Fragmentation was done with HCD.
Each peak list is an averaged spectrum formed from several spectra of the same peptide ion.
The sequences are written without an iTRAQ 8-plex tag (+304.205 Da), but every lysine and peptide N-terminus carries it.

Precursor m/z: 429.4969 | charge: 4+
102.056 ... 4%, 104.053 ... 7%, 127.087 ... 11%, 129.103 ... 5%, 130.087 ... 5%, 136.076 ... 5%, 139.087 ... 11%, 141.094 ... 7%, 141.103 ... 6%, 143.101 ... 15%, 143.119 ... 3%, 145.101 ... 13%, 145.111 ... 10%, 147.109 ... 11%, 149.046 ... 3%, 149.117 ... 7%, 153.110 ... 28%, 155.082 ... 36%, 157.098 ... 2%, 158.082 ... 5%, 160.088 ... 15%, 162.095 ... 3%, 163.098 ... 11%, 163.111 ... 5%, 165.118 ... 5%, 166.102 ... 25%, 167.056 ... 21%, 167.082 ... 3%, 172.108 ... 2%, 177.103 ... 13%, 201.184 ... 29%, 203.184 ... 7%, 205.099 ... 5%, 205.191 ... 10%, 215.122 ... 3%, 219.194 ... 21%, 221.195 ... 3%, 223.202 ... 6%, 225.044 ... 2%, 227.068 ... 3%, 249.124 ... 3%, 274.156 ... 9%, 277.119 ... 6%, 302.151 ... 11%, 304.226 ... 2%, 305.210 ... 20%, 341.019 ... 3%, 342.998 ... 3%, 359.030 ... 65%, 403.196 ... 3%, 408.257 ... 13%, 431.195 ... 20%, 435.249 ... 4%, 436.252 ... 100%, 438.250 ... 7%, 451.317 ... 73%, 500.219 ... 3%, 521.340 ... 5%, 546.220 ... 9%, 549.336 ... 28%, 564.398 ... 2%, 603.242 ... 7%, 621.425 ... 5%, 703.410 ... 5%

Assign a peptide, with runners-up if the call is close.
{"MIPGFEDGIK": "99%"}

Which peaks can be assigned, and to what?
b1 (436.25); y1 (451.32); b2 (549.34); int. PGFE (431.20); cleaved tag (305.21); a1 (408.26); int. PGF (302.15); int. PGFED (546.22); int. PGFEDG (603.24); imm. M (104.05); b4 (703.41); y3 (621.43); a2 (521.34); imm. E (102.06); y2 (564.40)

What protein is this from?
Trigger factor (tig, P0A850), residues 194 to 203.